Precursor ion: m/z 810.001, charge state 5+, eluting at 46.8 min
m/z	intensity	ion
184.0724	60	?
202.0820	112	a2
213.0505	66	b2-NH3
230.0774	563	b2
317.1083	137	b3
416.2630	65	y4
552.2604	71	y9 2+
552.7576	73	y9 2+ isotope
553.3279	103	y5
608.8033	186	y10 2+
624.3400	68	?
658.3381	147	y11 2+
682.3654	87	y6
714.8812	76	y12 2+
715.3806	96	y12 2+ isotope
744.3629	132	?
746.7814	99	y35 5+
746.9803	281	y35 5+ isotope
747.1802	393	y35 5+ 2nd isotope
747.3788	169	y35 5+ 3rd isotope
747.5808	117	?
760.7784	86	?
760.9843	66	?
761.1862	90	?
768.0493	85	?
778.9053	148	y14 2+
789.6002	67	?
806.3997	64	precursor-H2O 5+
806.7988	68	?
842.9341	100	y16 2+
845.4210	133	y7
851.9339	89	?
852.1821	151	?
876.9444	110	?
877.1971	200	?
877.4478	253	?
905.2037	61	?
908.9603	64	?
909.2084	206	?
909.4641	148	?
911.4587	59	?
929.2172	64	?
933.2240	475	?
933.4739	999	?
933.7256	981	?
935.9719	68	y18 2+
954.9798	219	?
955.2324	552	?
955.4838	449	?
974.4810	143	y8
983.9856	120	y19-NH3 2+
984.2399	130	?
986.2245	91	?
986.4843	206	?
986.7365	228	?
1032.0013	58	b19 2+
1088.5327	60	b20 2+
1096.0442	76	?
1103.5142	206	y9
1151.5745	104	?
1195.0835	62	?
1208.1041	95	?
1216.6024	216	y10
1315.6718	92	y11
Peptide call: NDSPQTASRPFDATRDGFVLGEGAGALVLEEYEHAVAR (probable, 90%)
Chemical formula: C175H269N51O60 | Calculated mass: 4044.9566 Da | Backbone bonds with an ion: 15 of 37 | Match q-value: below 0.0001 | Source protein: 3-oxoacyl-[acyl-carrier-protein] synthase 2 (Celly_1253, F0RGQ2) | Protein positions: 214-251 | Precursor neutral mass: 4044.969 Da

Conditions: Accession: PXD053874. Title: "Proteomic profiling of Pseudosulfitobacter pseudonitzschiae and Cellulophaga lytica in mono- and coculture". Organisms in this study: Cellulophaga lytica and Pseudosulfitobacter pseudonitzschiae. Experimental condition: material: cells from agar colonies; medium: RMAR agar (1.2% agar). Peptides were produced with trypsin as the protease. The fragmentation method was HCD, and the measurements were made on Orbitrap Exploris 480.